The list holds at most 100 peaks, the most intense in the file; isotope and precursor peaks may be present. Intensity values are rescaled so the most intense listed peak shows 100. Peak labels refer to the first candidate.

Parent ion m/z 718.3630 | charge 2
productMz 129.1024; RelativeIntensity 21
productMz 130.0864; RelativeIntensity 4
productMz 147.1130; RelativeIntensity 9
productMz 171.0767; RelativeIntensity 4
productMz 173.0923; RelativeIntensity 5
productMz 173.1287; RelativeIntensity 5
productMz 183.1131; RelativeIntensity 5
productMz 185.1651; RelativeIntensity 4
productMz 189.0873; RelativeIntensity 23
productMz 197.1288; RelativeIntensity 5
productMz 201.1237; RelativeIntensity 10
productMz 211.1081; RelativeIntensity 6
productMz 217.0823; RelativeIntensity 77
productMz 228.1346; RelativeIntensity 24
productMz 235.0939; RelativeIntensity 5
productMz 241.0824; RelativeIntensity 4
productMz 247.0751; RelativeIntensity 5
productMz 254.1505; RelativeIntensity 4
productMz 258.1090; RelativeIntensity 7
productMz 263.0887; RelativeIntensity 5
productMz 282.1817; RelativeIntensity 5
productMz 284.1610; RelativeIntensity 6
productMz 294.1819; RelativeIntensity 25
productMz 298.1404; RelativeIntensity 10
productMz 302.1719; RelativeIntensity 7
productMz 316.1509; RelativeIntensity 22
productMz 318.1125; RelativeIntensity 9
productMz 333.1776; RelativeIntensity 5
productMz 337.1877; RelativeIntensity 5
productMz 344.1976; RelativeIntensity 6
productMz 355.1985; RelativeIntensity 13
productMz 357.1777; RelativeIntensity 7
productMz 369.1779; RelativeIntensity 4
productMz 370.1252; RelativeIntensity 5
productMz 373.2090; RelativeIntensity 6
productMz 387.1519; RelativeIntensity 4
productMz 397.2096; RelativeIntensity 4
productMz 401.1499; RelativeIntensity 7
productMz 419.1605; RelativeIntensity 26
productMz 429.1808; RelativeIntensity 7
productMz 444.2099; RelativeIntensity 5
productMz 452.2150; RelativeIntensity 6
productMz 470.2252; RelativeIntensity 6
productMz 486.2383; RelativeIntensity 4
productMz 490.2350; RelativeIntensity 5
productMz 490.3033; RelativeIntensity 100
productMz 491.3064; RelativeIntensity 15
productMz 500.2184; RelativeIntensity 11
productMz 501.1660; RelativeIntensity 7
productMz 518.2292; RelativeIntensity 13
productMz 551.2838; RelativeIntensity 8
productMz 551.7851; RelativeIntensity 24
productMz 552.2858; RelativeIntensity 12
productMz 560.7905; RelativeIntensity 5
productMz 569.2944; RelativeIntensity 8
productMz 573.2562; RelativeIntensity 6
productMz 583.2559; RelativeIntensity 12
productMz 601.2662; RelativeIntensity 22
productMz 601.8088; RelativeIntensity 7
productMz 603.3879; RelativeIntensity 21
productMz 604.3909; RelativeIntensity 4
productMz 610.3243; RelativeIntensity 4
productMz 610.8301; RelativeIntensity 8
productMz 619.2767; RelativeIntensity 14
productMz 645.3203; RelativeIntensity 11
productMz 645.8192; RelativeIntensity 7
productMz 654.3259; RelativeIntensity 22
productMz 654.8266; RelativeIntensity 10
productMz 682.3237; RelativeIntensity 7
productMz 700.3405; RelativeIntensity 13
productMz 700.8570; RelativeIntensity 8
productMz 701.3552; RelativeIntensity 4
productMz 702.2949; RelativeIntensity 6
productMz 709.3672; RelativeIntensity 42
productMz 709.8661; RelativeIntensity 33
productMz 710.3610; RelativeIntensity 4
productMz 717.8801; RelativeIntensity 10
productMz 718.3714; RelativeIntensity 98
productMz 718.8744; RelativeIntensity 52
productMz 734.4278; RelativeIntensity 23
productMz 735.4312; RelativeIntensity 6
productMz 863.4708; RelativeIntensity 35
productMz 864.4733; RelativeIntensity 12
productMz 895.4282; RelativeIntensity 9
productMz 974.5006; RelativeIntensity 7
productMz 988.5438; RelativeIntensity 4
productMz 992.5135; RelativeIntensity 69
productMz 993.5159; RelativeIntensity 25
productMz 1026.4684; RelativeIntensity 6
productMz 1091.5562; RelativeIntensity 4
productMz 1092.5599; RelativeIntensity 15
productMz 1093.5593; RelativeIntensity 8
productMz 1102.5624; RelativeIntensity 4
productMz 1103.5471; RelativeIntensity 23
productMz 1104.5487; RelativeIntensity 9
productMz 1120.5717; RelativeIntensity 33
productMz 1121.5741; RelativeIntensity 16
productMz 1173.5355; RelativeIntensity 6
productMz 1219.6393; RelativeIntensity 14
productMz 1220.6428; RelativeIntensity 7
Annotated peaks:
mz,ion
129.1024,y1-18
130.0864,y1-17
147.1130,y1
189.0873,a2
197.1288,internal-PV
217.0823,b2
228.1346,internal-VQ
258.1090,internal-QE
294.1819,y2
298.1404,b3-18
316.1509,b3
344.1976,internal-PVF
357.1777,internal-EVQ
387.1519,internal-QEE
444.2099,b4
490.3033,y4
491.3064,y4 M+1
551.7851,y9-18^2+
552.2858,y9-18^2+ M+1
560.7905,y9^2+
573.2562,b5
601.8088,y10-17^2+
603.3879,y5
604.3909,y5 M+1
610.3243,y10^2+
702.2949,b6
734.4278,y6
735.4312,y6 M+1
863.4708,y7
864.4733,y7 M+1
974.5006,y8-18
992.5135,y8
993.5159,y8 M+1
1102.5624,y9-18
1103.5471,y9-17
1104.5487,y9-17 M+1
1120.5717,y9
1121.5741,y9 M+1
1219.6393,y10
1220.6428,y10 M+1
Best match: SEVQEEMLPVFK [confident, 99%]
Modified residues: none
Molecular formula: C64H102N14O21S
Theoretical neutral mass: 1434.7065 Da
Precursor error: +3.5 ppm
Bond coverage: 9 of 11
Observed mass: 1434.711 Da
Residues the ladder does not order: S1-E2, P9-V10

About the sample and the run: Source organism: Cricetulus griseus. The sample: strain: CHO-K1GS (non-antibody producing); material: cell pellet; medium: CD FortiCHO with 4 mM L-glutamine; treatment: cycloheximide before harvest; dose: 100 µg/ml for 5 min; time: 96 h (exponential phase). Protein cleavage by trypsin. Acquisition details: instrument Orbitrap Eclipse, fragmentation HCD.